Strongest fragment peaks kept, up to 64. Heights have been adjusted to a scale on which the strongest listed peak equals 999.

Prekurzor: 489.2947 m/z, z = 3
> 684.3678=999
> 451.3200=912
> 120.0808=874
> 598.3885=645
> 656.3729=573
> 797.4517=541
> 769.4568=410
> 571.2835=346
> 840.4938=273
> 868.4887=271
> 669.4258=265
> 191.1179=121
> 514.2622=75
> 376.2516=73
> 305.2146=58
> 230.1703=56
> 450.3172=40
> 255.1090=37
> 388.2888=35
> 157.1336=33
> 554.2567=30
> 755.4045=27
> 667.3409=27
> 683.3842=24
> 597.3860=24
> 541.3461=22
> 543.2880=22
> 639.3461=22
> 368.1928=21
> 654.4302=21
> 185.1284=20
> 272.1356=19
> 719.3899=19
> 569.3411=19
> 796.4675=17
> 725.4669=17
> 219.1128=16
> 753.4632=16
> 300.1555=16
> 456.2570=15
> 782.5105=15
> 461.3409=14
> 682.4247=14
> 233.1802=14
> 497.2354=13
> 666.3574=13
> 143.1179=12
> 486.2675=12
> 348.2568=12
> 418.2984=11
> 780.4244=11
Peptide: DRLEGLLAFK(tmtpro) (confidence 99%)
Monoisotopic mass: 1464.8625 Da
Bond coverage: 7 of 9
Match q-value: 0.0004
Protein match: Methylglutaconyl-CoA hydratase, mitochondrial (Auh, F1LU71)
Location: 296-305
Neutral mass: 1464.862 Da
Order not fixed by the main ion series: D1-R2, L3-E4
Ions assigned: y1 at 451.32; y2 at 598.39; y3 at 669.43; y4 at 782.51; b2 at 272.14; b4 at 514.26; b5 at 571.28; b6 at 684.37; b7 at 797.45; b8 at 868.49; b2-NH3 at 255.11; b3-NH3 at 368.19; b4-NH3 at 497.24; b5-NH3 at 554.26; b6-H2O at 666.36; b6-NH3 at 667.34; b7-NH3 at 780.42; a4 at 486.27; a5 at 543.29; a6 at 656.37; a7 at 769.46; a8 at 840.49; internal LA-CO at 157.13; internal LA at 185.13; internal AF-CO at 191.12; internal AF at 219.11; internal LEG at 300.16; internal RLEG at 456.26; immonium F at 120.08; intact tag at 305.21

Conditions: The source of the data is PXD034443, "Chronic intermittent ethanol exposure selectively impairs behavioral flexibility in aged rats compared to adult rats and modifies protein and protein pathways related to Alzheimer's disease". The sample was taken from Rattus norvegicus. The sample: material: hippocampus; time: young adult (8 weeks old at start); tmt mix: ethanol gavage and water gavage rats; fraction: 4. Digest: trypsin. Measured on Q Exactive HF.